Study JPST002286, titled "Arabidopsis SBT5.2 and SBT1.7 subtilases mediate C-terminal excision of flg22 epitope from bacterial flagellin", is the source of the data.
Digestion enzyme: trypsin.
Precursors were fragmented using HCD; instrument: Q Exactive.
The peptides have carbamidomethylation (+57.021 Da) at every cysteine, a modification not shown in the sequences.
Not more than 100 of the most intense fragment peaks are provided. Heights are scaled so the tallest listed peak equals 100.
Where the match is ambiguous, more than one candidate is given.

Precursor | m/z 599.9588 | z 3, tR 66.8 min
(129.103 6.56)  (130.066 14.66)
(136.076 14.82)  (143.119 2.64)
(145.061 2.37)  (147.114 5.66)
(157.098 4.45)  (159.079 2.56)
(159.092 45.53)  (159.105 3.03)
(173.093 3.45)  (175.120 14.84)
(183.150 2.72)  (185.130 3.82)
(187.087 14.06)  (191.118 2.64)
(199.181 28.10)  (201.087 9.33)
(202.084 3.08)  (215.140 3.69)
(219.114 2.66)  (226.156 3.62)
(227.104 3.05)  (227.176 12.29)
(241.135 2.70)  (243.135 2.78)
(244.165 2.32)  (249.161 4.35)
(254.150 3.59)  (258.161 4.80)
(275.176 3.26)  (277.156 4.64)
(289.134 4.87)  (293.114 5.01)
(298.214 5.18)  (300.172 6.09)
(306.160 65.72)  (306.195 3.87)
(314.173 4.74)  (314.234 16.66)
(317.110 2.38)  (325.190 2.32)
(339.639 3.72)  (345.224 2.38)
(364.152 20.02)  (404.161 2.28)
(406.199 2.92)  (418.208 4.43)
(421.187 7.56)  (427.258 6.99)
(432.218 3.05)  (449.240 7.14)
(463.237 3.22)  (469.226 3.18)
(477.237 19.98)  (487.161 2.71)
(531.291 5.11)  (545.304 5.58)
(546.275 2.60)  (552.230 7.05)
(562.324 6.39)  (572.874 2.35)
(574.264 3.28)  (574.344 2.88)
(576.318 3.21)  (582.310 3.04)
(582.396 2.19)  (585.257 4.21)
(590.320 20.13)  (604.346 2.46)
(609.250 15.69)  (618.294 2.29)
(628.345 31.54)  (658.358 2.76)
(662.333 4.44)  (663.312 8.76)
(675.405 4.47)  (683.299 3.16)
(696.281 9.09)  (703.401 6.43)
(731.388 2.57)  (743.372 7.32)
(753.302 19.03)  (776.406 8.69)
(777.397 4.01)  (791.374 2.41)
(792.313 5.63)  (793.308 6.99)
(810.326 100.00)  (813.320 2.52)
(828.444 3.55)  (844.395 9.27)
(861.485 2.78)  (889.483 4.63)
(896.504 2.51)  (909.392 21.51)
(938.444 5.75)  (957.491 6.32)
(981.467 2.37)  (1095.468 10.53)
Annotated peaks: y1+ +R 175.12, y2+ +M 306.16, y3+ +D 421.19, y4+ +M 552.23, y5+ +G 609.25, y6+ +S 696.28, y7+ +G 753.30, y8+ +G 810.33, y9+ +V 909.39, y10+ +W 1095.47, b2+ +II 227.18, b3+ +A 298.21, b4+ +E 427.26, b5+ +Y 590.32, b6+ +I 703.40, b7+ +W 889.48, y2-NH3+ 289.13, y3-NH3+ 404.16, y6-H2O++ 339.64, y8-H2O+ 792.31, a2+ 199.18, a5+ 562.32, a6+ 675.41, a7+ 861.49, int VG-CO 129.10, int GS 145.06, int VG 157.10, int AE-CO 173.09, int IA 185.13, int AE 201.09, int GGS 202.08, int YI-CO 249.16, int YI 277.16, int EY 293.11, int IW 300.17, int IAE 314.17, int AEY 364.15, int EYI 406.20, int YIW 463.24, int IAEY 477.24, imm(Y) 136.08, imm(W) 159.09
Match: IIAEYIWVGGSGMDMR
Match confidence: confident, 99%
Molecular formula: C80H124N20O23S2; Calculated mass: 1796.8590 Da; Backbone bonds with an ion: 14 of 15; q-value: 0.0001; Measured neutral mass: 1796.855 Da; Residues the ladder does not order: none
Probably co-isolated: MVTHIFDLVDPLNER, 3+, precursor 600.31. Ions: y3+ 418.21, b4+ 469.23, y4+ 531.29, b5+ 582.31, y5+ 628.35, y6+ 743.37, b8+ 957.49